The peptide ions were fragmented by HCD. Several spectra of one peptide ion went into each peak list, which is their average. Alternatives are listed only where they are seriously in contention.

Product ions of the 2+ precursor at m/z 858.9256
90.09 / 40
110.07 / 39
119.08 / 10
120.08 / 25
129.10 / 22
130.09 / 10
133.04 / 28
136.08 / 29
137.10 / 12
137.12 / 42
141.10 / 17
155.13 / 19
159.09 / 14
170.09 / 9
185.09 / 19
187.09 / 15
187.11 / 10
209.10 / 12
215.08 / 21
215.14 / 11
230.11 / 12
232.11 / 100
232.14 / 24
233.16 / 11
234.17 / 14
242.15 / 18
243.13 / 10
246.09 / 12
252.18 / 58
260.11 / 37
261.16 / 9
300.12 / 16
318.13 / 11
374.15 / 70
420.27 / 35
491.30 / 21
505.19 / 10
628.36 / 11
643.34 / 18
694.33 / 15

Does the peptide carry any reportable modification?
Yes, this peptide carries carbamidomethylation on C1 and a heavy SILAC label on K15.

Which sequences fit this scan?
C[Carbamidomethyl]VNMVADLWHAPAPK[Label:13C(6)15N(2)]
Match confidence: confident

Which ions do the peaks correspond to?
Imm-H (110.07); a1 (133.04); y1-H2O (137.12); y1 (155.13); Imm-W (159.09); internal HA (209.10); a2 (232.11); y2-H2O (234.17); internal NM (246.09); y2 (252.18); b2 (260.11); b3 (374.15); y4 (420.27); y5 (491.30); b4 (505.19); y6 (628.36)

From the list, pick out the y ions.
y1, y2, y4, y5 and y6.

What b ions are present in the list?
b2, b3 and b4.

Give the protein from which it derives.
Glutamate decarboxylase alpha (gadA, P69908), residues 100 to 114; number of other genes with the same peptide: 1.